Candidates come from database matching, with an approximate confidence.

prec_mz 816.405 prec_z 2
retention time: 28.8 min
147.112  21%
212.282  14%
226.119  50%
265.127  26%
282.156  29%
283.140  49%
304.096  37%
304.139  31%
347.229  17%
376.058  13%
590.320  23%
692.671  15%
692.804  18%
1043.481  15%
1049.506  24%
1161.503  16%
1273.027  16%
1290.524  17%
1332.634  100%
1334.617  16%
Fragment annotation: 147.112: y1, 282.156: b3-H2O, 283.140: b3-NH3, 347.229: y3, 1049.506: y11, 1332.634: y13
Call: GNKPWGESGGSVESLK
Probability: 0.90
Other contenders: n/a
Species: Bos taurus

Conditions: The biological material was derived from Bos taurus. Cleavage enzyme: trypsin. Acquisition details: instrument Q Exactive HF, fragmentation HCD.